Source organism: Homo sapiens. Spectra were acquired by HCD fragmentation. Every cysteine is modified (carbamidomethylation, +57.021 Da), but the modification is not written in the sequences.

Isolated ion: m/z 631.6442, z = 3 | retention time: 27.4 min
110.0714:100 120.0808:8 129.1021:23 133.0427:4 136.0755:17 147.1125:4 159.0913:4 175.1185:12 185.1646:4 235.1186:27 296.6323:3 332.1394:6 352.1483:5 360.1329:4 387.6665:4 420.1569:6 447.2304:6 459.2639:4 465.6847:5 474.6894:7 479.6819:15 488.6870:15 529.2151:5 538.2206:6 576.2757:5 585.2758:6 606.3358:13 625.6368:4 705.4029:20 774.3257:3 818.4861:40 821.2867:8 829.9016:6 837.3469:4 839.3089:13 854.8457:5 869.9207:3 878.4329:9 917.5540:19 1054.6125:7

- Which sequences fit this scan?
  1. HPSCNNEHVIVFNGIR	near certain

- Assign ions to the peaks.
  110.0714 [immonium H] | 120.0808 [immonium F] | 133.0427 [immonium C(cam)] | 175.1185 [y1] | 235.1186 [b2] | 420.1569 [b7^2+] | 459.2639 [y4] | 479.6819 [b8-H2O^2+] | 488.6870 [b8^2+] | 529.2151 [b9-H2O^2+] | 538.2206 [b9^2+] | 606.3358 [y5] | 625.6368 [precursor-H2O^3+] | 705.4029 [y6] | 818.4861 [y7] | 829.9016 [y14^2+] | 839.3089 [b7] | 869.9207 [y15-NH3^2+] | 878.4329 [y15^2+] | 917.5540 [y8] | 1054.6125 [y9]

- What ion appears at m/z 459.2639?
  At m/z 459.2639 the ion is y4, which denotes the last 4 residues (NGIR), charge 1+.